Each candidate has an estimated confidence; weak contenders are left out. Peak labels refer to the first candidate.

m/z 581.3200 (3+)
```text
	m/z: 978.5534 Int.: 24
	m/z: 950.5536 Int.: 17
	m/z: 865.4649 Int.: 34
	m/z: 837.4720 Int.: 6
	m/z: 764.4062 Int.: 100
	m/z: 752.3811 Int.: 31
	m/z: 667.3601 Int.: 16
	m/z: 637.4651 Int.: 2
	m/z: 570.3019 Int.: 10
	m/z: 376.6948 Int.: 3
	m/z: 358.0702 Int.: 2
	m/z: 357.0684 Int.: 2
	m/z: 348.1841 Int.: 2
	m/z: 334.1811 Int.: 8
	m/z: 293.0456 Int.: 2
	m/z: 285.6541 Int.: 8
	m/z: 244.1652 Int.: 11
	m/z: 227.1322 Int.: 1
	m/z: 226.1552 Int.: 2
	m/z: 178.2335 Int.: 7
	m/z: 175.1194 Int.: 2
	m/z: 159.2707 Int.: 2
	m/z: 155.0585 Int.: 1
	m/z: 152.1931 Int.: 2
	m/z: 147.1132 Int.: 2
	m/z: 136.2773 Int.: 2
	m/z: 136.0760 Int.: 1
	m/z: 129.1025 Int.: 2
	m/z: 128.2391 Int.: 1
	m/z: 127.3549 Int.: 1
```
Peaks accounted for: {"y1 +K": 147.1132, "y2 +P": 244.1652, "y7": 865.4649, "y8 +I": 978.5534, "b6": 764.4062, "y1-18": 129.1025, "y2-18": 226.1552, "immonium Y": 136.0760}
Sequence: YPDKLFIHVPKC[+57.0215]PK
Reliability: very likely, 90%
Monoisotopic mass: 1740.9385 Da; Cleavages seen: 4 of 13; Order taken from the database: Y1-F6, H8-C12

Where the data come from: The study's record names Spodoptera frugiperda and Trichoplusia ni. Cleaved with trypsin. Charge deconvolution was applied to those fragments whose charge was readable.